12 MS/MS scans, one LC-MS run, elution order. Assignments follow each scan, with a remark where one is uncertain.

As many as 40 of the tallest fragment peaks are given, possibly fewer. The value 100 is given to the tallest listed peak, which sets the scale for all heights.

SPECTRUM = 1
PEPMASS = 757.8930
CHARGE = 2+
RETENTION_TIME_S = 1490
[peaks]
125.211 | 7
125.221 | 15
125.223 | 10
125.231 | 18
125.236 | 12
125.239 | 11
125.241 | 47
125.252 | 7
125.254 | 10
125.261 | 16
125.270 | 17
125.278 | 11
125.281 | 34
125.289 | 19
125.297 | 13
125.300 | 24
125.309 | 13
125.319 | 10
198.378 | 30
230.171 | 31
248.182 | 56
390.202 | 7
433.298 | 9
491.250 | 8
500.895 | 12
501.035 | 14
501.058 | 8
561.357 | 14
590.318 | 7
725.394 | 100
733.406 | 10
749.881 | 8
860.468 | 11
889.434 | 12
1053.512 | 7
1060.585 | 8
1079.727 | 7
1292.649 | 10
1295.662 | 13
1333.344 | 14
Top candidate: [TMT6plex]-C[Carbamidomethyl]TVTM[Oxidation]DQGK[TMT6plex] isolated at M+1
Confidence: more likely than not
Observed mass: 1513.771 Da (M+1 peak)
Assignments:
725.39  parent-64^2
230.17  whole tag
561.36  y3
889.43  b6-64
860.47  y6-64
433.30  y2
491.25  b2
1060.59  y8-64
590.32  b3
390.20  b1

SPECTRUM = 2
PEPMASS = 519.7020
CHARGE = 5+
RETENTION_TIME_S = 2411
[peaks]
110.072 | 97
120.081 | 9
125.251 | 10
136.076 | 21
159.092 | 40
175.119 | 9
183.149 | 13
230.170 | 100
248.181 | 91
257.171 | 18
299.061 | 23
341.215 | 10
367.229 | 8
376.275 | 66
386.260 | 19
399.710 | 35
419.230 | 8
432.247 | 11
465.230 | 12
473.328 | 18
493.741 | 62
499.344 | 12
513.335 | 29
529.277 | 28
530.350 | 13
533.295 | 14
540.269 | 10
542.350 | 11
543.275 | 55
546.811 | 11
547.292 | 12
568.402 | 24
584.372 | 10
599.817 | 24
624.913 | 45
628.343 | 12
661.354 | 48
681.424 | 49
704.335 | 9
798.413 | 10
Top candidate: [TMT6plex]-MATQHMGVLM[Oxidation]PIK[TMT6plex]PAHK[TMT6plex] isolated at M+1
Confidence: almost certain
Calculated mass: 2592.4675 Da
Bonds covered: 13 of 16
Protein match: 60S ribosomal protein L13 (A0A8C4YXM1)
Organism: Gadus morhua
Observed mass: 2593.474 Da (M+1 peak)
Assignments:
230.17  whole tag
110.07  Imm-H
376.28  y1
493.74  b7^2
543.28  b8^2
681.42  y4
661.35  b4
624.91  y7^2
399.71  b5^2
513.34  y2
568.40  internal PIK[TMT6plex]
599.82  b9^2
257.17  y2^2
533.30  b3
465.23  b6^2
432.25  b2
584.37  y3
341.22  y4^2
798.41  b5

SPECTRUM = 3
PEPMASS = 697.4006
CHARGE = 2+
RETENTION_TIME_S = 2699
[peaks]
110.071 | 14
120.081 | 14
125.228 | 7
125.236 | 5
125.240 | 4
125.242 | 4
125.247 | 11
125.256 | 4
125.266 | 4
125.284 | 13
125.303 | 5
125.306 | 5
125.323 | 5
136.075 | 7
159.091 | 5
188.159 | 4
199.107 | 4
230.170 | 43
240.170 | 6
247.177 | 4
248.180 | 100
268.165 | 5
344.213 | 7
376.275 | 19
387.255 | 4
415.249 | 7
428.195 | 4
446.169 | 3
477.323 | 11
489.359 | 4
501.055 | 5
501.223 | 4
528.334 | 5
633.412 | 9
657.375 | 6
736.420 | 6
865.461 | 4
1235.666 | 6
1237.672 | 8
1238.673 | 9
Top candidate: [TMT6plex]-NALESC[Carbamidomethyl]LK[TMT6plex] isolated at M+1
Confidence: almost certain
Calculated mass: 1391.7848 Da
Bonds covered: 6 of 7
Protein match: Alcohol dehydrogenase 8b (LOC115543782, A0A8C4ZCS5)
Organism: Gadus morhua
Observed mass: 1392.787 Da (M+1 peak)
Assignments:
230.17  whole tag
376.28  y1
344.21  b1
415.25  b2
736.42  y4
657.38  b4
528.33  b3
387.26  a2
865.46  y5
489.36  y2

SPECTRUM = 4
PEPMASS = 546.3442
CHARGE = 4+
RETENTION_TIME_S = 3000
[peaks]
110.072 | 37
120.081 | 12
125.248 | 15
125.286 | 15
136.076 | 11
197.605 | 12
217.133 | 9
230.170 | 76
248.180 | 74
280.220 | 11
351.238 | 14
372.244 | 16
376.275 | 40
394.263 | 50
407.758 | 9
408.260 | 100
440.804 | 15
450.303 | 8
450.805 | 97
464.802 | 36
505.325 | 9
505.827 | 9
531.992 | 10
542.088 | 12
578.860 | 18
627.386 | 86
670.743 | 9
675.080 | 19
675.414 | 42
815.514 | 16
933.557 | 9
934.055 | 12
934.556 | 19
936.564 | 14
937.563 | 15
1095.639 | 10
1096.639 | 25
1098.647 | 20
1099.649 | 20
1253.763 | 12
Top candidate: [TMT6plex]-K[TMT6plex]NNIPFEFK[TMT6plex]K[TMT6plex] isolated at M+1
Confidence: almost certain
Calculated mass: 2180.3493 Da
Bonds covered: 7 of 9
Protein match: glutathione transferase (gstt1b, A0A8C5F916)
Organism: Gadus morhua
Observed mass: 2181.348 Da (M+1 peak)
Assignments:
408.26  b3^2
627.39  y6^2
230.17  whole tag
675.41  y7-17^2
376.28  y1
464.80  b4^2
578.86  y5^2
815.51  b3
440.80  y3^2
351.24  b2^2
1253.76  y6
120.08  Imm-F
505.83  y4^2 13C
505.33  y4^2

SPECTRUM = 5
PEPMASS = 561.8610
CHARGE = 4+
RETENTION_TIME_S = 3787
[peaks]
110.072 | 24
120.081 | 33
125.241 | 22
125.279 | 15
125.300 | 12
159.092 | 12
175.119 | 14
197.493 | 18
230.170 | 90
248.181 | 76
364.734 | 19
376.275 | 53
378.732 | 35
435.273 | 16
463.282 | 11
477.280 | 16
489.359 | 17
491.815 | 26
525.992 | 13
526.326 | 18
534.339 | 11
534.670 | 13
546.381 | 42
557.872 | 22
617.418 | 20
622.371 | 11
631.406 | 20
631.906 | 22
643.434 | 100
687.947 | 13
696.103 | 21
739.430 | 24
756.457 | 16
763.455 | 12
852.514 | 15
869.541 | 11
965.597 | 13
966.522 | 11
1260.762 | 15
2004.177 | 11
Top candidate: [TMT6plex]-RQLELLFNK[TMT6plex]PGLK[TMT6plex] isolated at M+1
Confidence: almost certain
Calculated mass: 2242.4134 Da
Bonds covered: 9 of 12
Protein match: NADP-dependent oxidoreductase domain-containing protein (akr1d1, A0A8C5AUB8)
Organism: Gadus morhua
Observed mass: 2243.415 Da (M+1 peak)
Assignments:
643.43  y4
230.17  whole tag
376.28  y1
546.38  y3
378.73  b4^2
120.08  Imm-F
491.82  b6^2
739.43  b4-17
631.91  y7^2 13C
557.87  y6^2
631.41  y7^2
489.36  y2
435.27  b5^2
756.46  b4
852.51  b5-17
965.60  b6-17
534.67  b9^3 13C
687.95  y8^2
622.37  b8^2
534.34  b9^3
869.54  b5

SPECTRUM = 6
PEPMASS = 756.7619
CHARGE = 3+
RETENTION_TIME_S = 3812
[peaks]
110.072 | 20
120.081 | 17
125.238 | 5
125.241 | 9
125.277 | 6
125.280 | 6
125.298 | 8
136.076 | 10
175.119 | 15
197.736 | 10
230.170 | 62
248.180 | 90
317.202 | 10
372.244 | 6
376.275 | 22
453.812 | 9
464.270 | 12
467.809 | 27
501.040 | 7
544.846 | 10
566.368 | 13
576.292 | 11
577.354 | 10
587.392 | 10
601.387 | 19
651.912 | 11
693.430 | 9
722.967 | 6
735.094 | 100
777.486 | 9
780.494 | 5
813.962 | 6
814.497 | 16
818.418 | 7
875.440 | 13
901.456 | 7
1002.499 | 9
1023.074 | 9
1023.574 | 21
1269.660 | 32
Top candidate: [TMT6plex]-SFIK[TMT6plex]PGLTM[Oxidation]IEIC[Carbamidomethyl]QR isolated at M+1
Confidence: almost certain
Calculated mass: 2266.2583 Da
Bonds covered: 10 of 14
Protein match: Methionine aminopeptidase 2 (METAP2, A0A8C5ACQ2)
Organism: Gadus morhua
Observed mass: 2267.264 Da (M+1 peak)
Assignments:
735.09  parent-64^3
230.17  whole tag
1269.66  y11-64
467.81  b4^2
601.39  b7^2
120.08  Imm-F
175.12  y1
464.27  b2
651.91  b8^2
576.29  y4
577.35  b3
544.85  b6^2
317.20  b1
1002.50  y8-64
901.46  y7-64
818.42  y6

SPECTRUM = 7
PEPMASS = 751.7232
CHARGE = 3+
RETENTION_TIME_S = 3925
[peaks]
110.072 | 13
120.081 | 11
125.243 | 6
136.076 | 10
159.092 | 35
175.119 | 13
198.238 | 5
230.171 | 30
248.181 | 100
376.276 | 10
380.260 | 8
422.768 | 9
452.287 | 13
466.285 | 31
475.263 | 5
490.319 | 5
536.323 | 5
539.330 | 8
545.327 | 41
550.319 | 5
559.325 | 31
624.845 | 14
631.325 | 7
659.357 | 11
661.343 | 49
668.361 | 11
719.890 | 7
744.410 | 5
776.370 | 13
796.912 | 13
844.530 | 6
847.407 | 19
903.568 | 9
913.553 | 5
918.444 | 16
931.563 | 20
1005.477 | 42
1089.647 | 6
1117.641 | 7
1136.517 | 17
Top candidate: [TMT6plex]-VVVLM[Oxidation]GSTSDMVHC[Carbamidomethyl]DK[TMT6plex] isolated at M+1
Confidence: less likely
Runners-up: [TMT6plex]-MSGC[Carbamidomethyl]HK[TMT6plex]RYTDPSSLR (less likely)
Observed mass: 2252.148 Da (M+1 peak)
Assignments (first sequence):
230.17  whole tag
931.56  b7
110.07  Imm-H
376.28  y1
844.53  b6
913.55  b7-18

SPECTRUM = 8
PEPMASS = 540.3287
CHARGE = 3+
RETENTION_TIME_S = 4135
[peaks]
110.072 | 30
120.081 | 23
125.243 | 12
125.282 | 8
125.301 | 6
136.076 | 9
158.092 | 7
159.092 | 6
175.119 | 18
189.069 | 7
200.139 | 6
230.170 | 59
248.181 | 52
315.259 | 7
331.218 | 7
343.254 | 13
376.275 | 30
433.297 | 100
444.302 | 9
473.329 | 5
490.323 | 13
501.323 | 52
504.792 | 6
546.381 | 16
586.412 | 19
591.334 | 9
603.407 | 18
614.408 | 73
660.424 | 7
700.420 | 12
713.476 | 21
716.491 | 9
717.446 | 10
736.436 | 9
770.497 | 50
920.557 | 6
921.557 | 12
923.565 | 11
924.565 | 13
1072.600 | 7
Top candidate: [TMT6plex]-TLGIVGMGNIGK[TMT6plex] isolated at M+1
Confidence: almost certain
Calculated mass: 1616.9689 Da
Bonds covered: 11 of 11
Protein match: 2-ketogluconate reductase (zgc:136493, A0A8C4ZPY2)
Organism: Gadus morhua
Observed mass: 1617.964 Da (M+1 peak)
Assignments:
433.30  y2
614.41  b4
230.17  whole tag
501.32  b3
770.50  b6
376.28  y1
713.48  b5
586.41  a4
546.38  y3
700.42  y5-17
717.45  y5
444.30  b2
660.42  y4
331.22  b1
189.07  internal GM
1072.60  b9
473.33  a3

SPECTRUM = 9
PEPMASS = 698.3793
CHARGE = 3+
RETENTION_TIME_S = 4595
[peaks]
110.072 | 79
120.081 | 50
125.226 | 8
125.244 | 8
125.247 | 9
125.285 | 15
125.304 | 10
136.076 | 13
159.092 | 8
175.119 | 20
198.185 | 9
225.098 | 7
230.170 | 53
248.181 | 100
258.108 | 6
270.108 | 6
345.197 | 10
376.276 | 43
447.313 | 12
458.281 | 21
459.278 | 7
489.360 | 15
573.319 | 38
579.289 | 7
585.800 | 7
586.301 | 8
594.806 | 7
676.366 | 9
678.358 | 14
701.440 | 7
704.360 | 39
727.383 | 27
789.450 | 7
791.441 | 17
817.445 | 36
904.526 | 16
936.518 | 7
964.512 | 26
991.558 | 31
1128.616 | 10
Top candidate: [TMT6plex]-TQNMLFHSLIVFQER isolated at M+1
Confidence: almost certain
Calculated mass: 2091.1138 Da
Bonds covered: 11 of 14
Observed mass: 2092.116 Da (M+1 peak)
Assignments:
110.07  Imm-H
230.17  whole tag
120.08  Imm-F
704.36  b4
573.32  b3
817.45  b5
991.56  y8
964.51  b6
175.12  y1
791.44  y6
904.53  y7
678.36  y5
1128.62  y9
676.37  a4
586.30  b8-18^2 13C
594.81  b8^2
936.52  a6
585.80  b8-18^2
789.45  a5
579.29  y4
459.28  b2
225.10  internal HS
258.11  internal QE

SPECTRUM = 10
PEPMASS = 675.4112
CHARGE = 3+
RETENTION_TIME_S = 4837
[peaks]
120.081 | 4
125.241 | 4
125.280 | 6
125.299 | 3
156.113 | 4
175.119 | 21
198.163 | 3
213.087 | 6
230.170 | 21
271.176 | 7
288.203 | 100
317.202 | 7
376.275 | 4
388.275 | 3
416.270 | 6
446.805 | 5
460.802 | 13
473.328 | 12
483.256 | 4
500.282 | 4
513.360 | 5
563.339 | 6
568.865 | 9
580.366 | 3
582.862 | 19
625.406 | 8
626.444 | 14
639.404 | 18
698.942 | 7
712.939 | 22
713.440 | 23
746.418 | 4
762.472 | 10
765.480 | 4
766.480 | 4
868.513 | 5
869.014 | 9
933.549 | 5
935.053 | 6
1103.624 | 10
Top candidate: [TMT6plex]-SVFK[TMT6plex]PFIFVPDIR isolated at M+1
Confidence: almost certain
Calculated mass: 2022.2072 Da
Bonds covered: 10 of 12
Protein match: Secernin 3 (SCRN3, A0A8C4Z196)
Organism: Gadus morhua
Observed mass: 2023.212 Da (M+1 peak)
Assignments:
288.20  y2
713.44  b8^2 13C
712.94  b8^2
175.12  y1
230.17  whole tag
582.86  b6^2
639.40  b7^2
460.80  b4^2
1103.62  y9
762.47  b9^2
869.01  b11^2 13C
317.20  b1
271.18  y2-17
416.27  b2
213.09  internal PD
563.34  b3
868.51  b11^2
120.08  Imm-F
746.42  y6
483.26  y4-17
500.28  y4
388.28  a2

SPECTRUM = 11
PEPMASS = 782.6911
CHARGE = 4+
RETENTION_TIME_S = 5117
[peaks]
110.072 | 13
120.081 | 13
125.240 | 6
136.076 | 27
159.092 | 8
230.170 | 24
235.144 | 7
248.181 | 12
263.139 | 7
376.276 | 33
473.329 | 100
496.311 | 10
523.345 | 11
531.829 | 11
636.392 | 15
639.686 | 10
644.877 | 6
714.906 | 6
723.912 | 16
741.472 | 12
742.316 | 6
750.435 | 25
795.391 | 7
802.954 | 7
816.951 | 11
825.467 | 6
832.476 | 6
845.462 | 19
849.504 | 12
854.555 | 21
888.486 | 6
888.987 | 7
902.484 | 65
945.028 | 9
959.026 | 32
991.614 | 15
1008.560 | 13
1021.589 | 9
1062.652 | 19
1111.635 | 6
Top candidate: [TMT6plex]-LVEGLLHAPETGWGNLVYVVNYPK[TMT6plex] isolated at M+1
Confidence: almost certain
Calculated mass: 3125.7319 Da
Bonds covered: 16 of 23
Protein match: TAR DNA-binding protein 43 (tardbpb, A0A8C4ZNW3)
Organism: Gadus morhua
Observed mass: 3126.735 Da (M+1 peak)
Assignments:
473.33  y2
902.48  b15^2
376.28  y1
959.03  b16^2
136.08  Imm-Y
750.44  y4
230.17  whole tag
854.56  b6
845.46  b14^2
1062.65  b8
723.91  b12^2
636.39  y3
991.61  b7
110.07  Imm-H
1008.56  b17^2
849.50  y5
741.47  b5
816.95  b13^2
531.83  b8^2
496.31  b7^2
159.09  Imm-W
263.14  internal VY
235.14  internal VY-28
714.91  b12-18^2
644.88  b10^2
1111.64  y7
832.48  y5-17

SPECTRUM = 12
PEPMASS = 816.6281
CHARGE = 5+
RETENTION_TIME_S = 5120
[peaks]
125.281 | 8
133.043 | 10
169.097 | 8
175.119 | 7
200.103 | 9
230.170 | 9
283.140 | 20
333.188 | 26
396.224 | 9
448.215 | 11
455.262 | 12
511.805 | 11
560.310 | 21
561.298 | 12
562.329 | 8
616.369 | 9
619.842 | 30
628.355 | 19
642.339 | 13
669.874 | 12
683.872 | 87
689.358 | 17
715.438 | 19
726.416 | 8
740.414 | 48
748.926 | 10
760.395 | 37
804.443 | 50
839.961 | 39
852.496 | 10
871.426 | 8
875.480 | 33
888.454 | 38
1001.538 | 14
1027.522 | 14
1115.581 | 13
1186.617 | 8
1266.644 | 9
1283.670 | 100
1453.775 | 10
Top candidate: [TMT6plex]-ALAMVHGLTDQLQAAC[Carbamidomethyl]SGVVSSAQGLPANIQAQLDSAR isolated at M+1
Confidence: almost certain
Calculated mass: 4077.0938 Da
Bonds covered: 25 of 37
Protein match: Perilipin (plin3, A0A8C5F960)
Organism: Gadus morhua
Observed mass: 4078.104 Da (M+1 peak)
Assignments:
1283.67  y12
683.87  b11^2
804.44  b13^2
740.41  b12^2
839.96  b14^2
888.45  y8
760.40  y7
875.48  b15^2
619.84  b10^2
333.19  y3
283.14  internal PAN
715.44  b5
689.36  y6
1001.54  y9
1027.52  b18^2
1115.58  y10
642.34  y12^2
455.26  b7^2
561.30  y5
511.81  b8^2
448.22  y4
133.04  Imm-C(cam)
1453.78  y14
852.50  b6
1266.64  y12-17
200.10  internal QA
396.22  internal QGLP
616.37  b4
230.17  whole tag
562.33  b9^2
169.10  internal PA
1186.62  y11
871.43  y8-17
175.12  y1

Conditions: Sample source (organism): Gadus morhua. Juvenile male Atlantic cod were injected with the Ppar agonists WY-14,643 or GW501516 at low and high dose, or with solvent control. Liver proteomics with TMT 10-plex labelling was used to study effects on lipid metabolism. Conditions of this sample: material: liver. The digestion used trypsin. Data were collected with HCD fragmentation on Q Exactive.